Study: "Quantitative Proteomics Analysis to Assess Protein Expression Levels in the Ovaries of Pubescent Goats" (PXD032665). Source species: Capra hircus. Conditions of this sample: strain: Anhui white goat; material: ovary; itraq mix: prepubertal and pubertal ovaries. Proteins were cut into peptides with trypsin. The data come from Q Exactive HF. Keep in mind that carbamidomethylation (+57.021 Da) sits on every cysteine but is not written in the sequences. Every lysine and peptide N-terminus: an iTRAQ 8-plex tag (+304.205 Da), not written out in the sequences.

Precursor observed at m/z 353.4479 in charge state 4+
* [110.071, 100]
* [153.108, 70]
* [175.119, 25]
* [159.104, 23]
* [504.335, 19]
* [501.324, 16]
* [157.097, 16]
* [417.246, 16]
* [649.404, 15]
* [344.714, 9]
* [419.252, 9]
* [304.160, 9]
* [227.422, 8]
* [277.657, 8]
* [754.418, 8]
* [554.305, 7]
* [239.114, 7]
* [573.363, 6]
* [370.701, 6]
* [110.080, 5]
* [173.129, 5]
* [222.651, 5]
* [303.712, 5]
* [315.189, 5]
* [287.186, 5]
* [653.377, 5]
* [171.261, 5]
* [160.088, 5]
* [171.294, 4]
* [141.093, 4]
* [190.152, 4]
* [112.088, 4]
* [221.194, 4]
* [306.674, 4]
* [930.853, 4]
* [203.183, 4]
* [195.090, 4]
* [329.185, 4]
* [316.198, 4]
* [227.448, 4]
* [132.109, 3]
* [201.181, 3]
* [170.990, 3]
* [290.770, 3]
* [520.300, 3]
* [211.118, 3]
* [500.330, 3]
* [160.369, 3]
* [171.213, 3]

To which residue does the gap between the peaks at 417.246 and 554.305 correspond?
Peak-to-peak difference 137.059; matches histidine (H), residue mass 137.059.

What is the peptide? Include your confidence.
NTHTVHLER 99%

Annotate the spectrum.
110.071,Imm-H
175.119,y1
417.246,y3
419.252,b1
304.160,y2
277.657,y4^2
754.418,y6
554.305,y4
239.114,internal TH
370.701,b4-H2O^2
653.377,y5
112.088,Imm-R-NH3
329.185,b3^2
520.300,b2
211.118,internal TH-CO

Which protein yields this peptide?
Collagen type XII alpha 1 chain (COL12A1, A0A452F8J7), residues 1981 to 1989; it is shared, with other genes numbering 2.